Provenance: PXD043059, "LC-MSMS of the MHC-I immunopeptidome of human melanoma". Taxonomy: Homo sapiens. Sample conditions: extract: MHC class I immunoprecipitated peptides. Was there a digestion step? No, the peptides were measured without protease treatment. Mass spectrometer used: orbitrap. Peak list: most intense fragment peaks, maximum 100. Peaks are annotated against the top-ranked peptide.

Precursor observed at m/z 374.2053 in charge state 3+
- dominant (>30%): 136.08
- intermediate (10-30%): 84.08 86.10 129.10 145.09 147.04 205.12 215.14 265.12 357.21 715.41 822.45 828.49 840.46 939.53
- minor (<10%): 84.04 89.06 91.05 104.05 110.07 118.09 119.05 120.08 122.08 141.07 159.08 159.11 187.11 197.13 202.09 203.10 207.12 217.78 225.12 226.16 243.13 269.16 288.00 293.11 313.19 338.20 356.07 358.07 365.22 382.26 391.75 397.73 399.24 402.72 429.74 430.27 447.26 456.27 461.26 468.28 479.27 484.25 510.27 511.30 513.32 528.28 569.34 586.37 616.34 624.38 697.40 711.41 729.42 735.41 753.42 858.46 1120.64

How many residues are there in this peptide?
9 amino acid residues.

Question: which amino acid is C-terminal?
Valine (V).

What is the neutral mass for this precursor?
Mass (neutral) 1119.594 Da, computed as (m/z − 1.00728) × 3.

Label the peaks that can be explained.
[(136.08, "imm Y"), (939.53, "y8-H2O"), (86.10, "imm L/I"), (715.41, "y6"), (828.49, "y7"), (265.12, "a2"), (215.14, "EL-CO internal"), (84.08, "imm K-NH3"), (205.12, "y2"), (479.27, "y8++"), (118.09, "y1"), (226.16, "PK internal"), (586.37, "y5"), (84.04, "imm E-H2O"), (511.30, "ERPK internal"), (187.11, "y2-H2O"), (207.12, "y4-NH3++"), (293.11, "b2"), (399.24, "LER internal"), (528.28, "ELER internal"), (697.40, "y6-H2O"), (382.26, "RPK internal"), (430.27, "y4"), (243.13, "EL internal"), (225.12, "EL-H2O internal"), (569.34, "y5-NH3"), (313.19, "PKS internal")]

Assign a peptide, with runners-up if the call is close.
YELERPKSV
Match confidence: confident, 99%
Could also be: none close

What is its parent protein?
Bridge-like lipid transfer protein family member 1 (BLTP1, Q2LD37), residues 951 to 959.

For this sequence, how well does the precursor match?
Compared with the calculated m/z (374.2048), the error amounts to +1.5 ppm.